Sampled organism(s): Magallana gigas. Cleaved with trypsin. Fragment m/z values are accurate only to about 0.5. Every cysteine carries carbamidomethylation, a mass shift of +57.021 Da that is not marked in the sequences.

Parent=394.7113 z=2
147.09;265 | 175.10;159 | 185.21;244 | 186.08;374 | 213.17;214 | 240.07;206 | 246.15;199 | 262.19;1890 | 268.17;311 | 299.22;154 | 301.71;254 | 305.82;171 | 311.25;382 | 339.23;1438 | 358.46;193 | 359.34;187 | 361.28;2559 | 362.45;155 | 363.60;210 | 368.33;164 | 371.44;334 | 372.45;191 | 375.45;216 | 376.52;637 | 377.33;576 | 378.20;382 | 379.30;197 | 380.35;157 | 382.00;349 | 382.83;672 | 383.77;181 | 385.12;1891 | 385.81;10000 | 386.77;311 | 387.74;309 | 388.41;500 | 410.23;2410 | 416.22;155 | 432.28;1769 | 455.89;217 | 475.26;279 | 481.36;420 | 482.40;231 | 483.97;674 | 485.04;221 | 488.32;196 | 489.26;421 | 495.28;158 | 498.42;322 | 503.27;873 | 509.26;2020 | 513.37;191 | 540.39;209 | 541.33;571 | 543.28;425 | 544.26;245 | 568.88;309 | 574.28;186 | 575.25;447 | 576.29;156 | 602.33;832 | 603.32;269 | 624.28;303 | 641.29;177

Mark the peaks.
147.09: y1 +K
262.19: y2 +D
361.28: y3 +V
432.28: y4 +A
503.27: y5 +A
602.33: y6 +V
268.17: b3-H2O
339.23: b4-H2O
410.23: b5-H2O
509.26: b6-H2O
624.28: b7-H2O
385.81: precursor-H2O(2+)
362.45: y3 isotope
603.32: y6 isotope

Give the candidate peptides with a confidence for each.
EGVAAVDK
Confidence: near certain

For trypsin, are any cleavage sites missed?
No.

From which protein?
LEM domain-containing protein (A0A8W8LRI5), residues 43 to 50; number of other genes with the same peptide: 1.

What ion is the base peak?
m/z 385.81 is labelled precursor-H2O(2+), which refers to the whole peptide after loss of water.